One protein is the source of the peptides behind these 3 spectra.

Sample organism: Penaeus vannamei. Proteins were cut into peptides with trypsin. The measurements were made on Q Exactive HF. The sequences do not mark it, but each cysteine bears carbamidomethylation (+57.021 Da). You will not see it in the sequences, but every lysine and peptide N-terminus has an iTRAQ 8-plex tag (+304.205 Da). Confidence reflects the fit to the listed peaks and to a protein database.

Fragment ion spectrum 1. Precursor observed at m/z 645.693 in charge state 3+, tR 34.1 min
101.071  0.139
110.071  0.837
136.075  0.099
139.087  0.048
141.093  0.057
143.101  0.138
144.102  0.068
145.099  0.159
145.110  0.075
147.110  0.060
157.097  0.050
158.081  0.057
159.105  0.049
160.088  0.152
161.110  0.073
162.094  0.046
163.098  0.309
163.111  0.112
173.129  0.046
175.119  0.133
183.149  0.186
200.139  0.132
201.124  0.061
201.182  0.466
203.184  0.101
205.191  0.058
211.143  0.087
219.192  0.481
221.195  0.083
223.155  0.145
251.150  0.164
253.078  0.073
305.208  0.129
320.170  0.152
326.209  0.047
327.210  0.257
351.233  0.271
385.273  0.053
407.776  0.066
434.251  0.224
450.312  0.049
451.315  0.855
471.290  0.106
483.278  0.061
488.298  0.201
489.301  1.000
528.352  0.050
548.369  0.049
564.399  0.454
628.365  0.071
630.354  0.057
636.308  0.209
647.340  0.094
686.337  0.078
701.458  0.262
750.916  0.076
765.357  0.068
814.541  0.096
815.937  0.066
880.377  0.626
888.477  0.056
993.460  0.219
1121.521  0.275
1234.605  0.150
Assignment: ESDEDLQLHIK, probability 99%
Peak assignments:
101.071  0.139 (Imm-Q)
110.071  0.837 (Imm-H)
136.075  0.099 (?)
139.087  0.048 (?)
141.093  0.057 (?)
143.101  0.138 (?)
144.102  0.068 (?)
145.099  0.159 (?)
145.110  0.075 (?)
147.110  0.060 (?)
157.097  0.050 (?)
158.081  0.057 (?)
159.105  0.049 (?)
160.088  0.152 (?)
161.110  0.073 (?)
162.094  0.046 (?)
163.098  0.309 (?)
163.111  0.112 (?)
173.129  0.046 (?)
175.119  0.133 (?)
183.149  0.186 (?)
200.139  0.132 (?)
201.124  0.061 (?)
201.182  0.466 (?)
203.184  0.101 (?)
205.191  0.058 (?)
211.143  0.087 (?)
219.192  0.481 (?)
221.195  0.083 (?)
223.155  0.145 (int(LH-CO))
251.150  0.164 (int(LH))
253.078  0.073 (?)
305.208  0.129 (?)
320.170  0.152 (?)
326.209  0.047 (?)
327.210  0.257 (?)
351.233  0.271 (y3++)
385.273  0.053 (?)
407.776  0.066 (y4++)
434.251  0.224 (b1)
450.312  0.049 (?)
451.315  0.855 (y1)
471.290  0.106 (?)
483.278  0.061 (?)
488.298  0.201 (?)
489.301  1.000 (?)
528.352  0.050 (y6++)
548.369  0.049 (?)
564.399  0.454 (y2)
628.365  0.071 (?)
630.354  0.057 (?)
636.308  0.209 (b3)
647.340  0.094 (?)
686.337  0.078 (b9++)
701.458  0.262 (y3)
750.916  0.076 (?)
765.357  0.068 (b4)
814.541  0.096 (y4)
815.937  0.066 (?)
880.377  0.626 (b5)
888.477  0.056 (?)
993.460  0.219 (b6)
1121.521  0.275 (b7)
1234.605  0.150 (b8)

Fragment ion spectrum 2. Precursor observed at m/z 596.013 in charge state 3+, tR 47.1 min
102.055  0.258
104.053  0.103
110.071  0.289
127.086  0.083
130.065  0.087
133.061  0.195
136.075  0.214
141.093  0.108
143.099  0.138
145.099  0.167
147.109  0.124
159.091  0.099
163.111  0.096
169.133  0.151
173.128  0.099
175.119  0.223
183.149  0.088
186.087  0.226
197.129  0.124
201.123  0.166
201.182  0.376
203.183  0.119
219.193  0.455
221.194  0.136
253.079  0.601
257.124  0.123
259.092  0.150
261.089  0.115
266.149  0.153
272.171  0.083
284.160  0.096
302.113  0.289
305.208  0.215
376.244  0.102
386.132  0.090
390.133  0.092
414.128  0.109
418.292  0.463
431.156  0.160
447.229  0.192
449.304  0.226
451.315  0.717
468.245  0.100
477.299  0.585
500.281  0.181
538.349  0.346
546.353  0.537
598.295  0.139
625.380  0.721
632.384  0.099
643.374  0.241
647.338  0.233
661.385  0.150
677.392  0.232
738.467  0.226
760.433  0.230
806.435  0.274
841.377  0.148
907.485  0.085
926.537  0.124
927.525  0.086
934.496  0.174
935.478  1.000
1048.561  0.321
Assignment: LQMEEILSSK, probability 99%
Peak assignments:
102.055  0.258 (Imm-E)
104.053  0.103 (Imm-M)
110.071  0.289 (?)
127.086  0.083 (?)
130.065  0.087 (?)
133.061  0.195 (?)
136.075  0.214 (?)
141.093  0.108 (?)
143.099  0.138 (?)
145.099  0.167 (?)
147.109  0.124 (?)
159.091  0.099 (?)
163.111  0.096 (?)
169.133  0.151 (?)
173.128  0.099 (?)
175.119  0.223 (?)
183.149  0.088 (?)
186.087  0.226 (?)
197.129  0.124 (?)
201.123  0.166 (?)
201.182  0.376 (?)
203.183  0.119 (?)
219.193  0.455 (?)
221.194  0.136 (?)
253.079  0.601 (?)
257.124  0.123 (?)
259.092  0.150 (?)
261.089  0.115 (?)
266.149  0.153 (?)
272.171  0.083 (?)
284.160  0.096 (?)
302.113  0.289 (?)
305.208  0.215 (?)
376.244  0.102 (?)
386.132  0.090 (?)
390.133  0.092 (int(MEE))
414.128  0.109 (?)
418.292  0.463 (b1)
431.156  0.160 (?)
447.229  0.192 (?)
449.304  0.226 (?)
451.315  0.717 (y1)
468.245  0.100 (?)
477.299  0.585 (?)
500.281  0.181 (?)
538.349  0.346 (y2)
546.353  0.537 (b2)
598.295  0.139 (?)
625.380  0.721 (y3)
632.384  0.099 (?)
643.374  0.241 (?)
647.338  0.233 (?)
661.385  0.150 (?)
677.392  0.232 (b3)
738.467  0.226 (y4)
760.433  0.230 (?)
806.435  0.274 (b4)
841.377  0.148 (?)
907.485  0.085 (a5)
926.537  0.124 (?)
927.525  0.086 (?)
934.496  0.174 (?)
935.478  1.000 (b5)
1048.561  0.321 (b6)

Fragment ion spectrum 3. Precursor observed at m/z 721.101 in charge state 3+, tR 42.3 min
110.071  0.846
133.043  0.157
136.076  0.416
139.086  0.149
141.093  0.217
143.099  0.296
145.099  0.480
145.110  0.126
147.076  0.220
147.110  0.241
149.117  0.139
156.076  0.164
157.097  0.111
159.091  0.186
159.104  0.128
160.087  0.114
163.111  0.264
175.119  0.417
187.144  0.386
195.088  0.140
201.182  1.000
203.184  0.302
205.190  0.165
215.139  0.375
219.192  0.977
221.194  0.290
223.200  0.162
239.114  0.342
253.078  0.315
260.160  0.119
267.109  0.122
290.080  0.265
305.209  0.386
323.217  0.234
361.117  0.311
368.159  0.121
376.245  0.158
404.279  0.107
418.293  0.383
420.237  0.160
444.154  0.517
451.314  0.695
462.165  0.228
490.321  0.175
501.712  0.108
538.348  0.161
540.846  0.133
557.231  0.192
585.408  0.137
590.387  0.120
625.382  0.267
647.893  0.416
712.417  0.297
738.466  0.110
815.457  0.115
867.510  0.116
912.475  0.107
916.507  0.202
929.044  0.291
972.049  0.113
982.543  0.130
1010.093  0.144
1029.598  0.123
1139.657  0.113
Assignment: LKETVDELSSK, probability 99%
Peak assignments:
110.071  0.846 (?)
133.043  0.157 (?)
136.076  0.416 (?)
139.086  0.149 (?)
141.093  0.217 (?)
143.099  0.296 (?)
145.099  0.480 (?)
145.110  0.126 (?)
147.076  0.220 (?)
147.110  0.241 (?)
149.117  0.139 (?)
156.076  0.164 (?)
157.097  0.111 (?)
159.091  0.186 (?)
159.104  0.128 (?)
160.087  0.114 (?)
163.111  0.264 (?)
175.119  0.417 (?)
187.144  0.386 (?)
195.088  0.140 (?)
201.182  1.000 (?)
203.184  0.302 (?)
205.190  0.165 (?)
215.139  0.375 (?)
219.192  0.977 (?)
221.194  0.290 (?)
223.200  0.162 (?)
239.114  0.342 (?)
253.078  0.315 (?)
260.160  0.119 (?)
267.109  0.122 (?)
290.080  0.265 (?)
305.209  0.386 (?)
323.217  0.234 (?)
361.117  0.311 (?)
368.159  0.121 (?)
376.245  0.158 (?)
404.279  0.107 (?)
418.293  0.383 (b1)
420.237  0.160 (?)
444.154  0.517 (?)
451.314  0.695 (y1)
462.165  0.228 (?)
490.321  0.175 (b3++)
501.712  0.108 (?)
538.348  0.161 (y2)
540.846  0.133 (b4++)
557.231  0.192 (?)
585.408  0.137 (?)
590.387  0.120 (b5++)
625.382  0.267 (y3)
647.893  0.416 (b6++)
712.417  0.297 (b7++)
738.466  0.110 (y4)
815.457  0.115 (?)
867.510  0.116 (y5)
912.475  0.107 (?)
916.507  0.202 (?)
929.044  0.291 (?)
972.049  0.113 (?)
982.543  0.130 (y6)
1010.093  0.144 (?)
1029.598  0.123 (?)
1139.657  0.113 (?)

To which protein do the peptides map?
Putative golgin subfamily A member 4-like (C7M84_011278, A0A3R7SQ41).